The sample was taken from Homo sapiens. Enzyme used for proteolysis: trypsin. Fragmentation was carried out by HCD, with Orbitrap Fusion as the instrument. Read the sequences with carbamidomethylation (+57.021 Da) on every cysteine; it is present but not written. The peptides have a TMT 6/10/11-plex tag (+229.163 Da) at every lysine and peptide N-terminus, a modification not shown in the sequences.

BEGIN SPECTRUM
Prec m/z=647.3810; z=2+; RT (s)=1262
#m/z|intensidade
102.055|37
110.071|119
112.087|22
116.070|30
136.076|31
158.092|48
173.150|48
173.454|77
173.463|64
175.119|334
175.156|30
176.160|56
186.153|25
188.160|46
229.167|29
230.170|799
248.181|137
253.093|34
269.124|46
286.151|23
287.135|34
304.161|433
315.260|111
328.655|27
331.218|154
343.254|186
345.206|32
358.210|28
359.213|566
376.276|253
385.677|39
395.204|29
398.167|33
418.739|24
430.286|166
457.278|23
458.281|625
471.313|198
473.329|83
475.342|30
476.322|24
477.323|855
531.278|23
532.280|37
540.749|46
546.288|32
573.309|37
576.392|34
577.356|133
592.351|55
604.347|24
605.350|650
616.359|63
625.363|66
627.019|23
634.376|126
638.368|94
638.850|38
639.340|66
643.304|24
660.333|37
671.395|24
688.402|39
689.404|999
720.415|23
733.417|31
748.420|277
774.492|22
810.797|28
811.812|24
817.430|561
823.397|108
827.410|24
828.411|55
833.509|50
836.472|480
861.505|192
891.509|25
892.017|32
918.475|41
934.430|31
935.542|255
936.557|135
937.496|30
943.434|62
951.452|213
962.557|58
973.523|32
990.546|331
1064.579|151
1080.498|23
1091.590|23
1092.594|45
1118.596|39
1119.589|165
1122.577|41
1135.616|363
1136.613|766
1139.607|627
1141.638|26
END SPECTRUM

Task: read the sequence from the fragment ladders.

A precursor at m/z 647.3810 with charge 2+ means a neutral mass of 1292.747 Da.

With water plus a proton (19.018) as the starting point, the y ladder from the C-terminus reads:
y1 376.276: +357.258 = K(+229.16)
y2 477.323: +101.047 = T
y3 592.351: +115.028 = D
y4 689.404: +97.053 = P
y5 836.472: +147.068 = F
y6 935.542: +99.070 = V
Spacing between the final y ion and MH+: 358.21 = E with the terminal +229.16

Starting from a proton (1.007), the b series reads from the N-terminus:
b1 359.213: +358.206 = E with the terminal +229.16
b2 458.281: +99.068 = V
b3 605.350: +147.069 = F
b5 817.430: +212.080 = possibly D + P (order not shown)
b6 918.475: +101.045 = T
Subtract the last b ion from the whole peptide (MH+, less water): 357.27 = K(+229.16)

The peptide in the match is EVFPDTK, at 1292.738 Da by calculation.

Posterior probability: 90%
Assignments: 102.055: imm. E; 230.170: cleaved tag; 331.218: a1; 345.206: y4^2; 359.213: b1; 376.276: y1; 418.739: y5^2; 430.286: a2; 458.281: b2; 477.323: y2; 577.356: a3; 592.351: y3; 605.350: b3; 638.368: precursor-H2O^2; 671.395: y4-H2O; 689.404: y4; 817.430: b5; 836.472: y5; 918.475: b6; 935.542: y6
Further peaks fit a co-eluting peptide: LQYNLEER, charge 2, m/z 647.35; its peaks: 175.119: y1; 304.161: y2; 471.313: b2; 546.288: y4; 634.376: b3; 660.333: y5; 748.420: b4; 823.397: y6; 861.505: b5; 951.452: y7; 990.546: b6; 1119.589: b7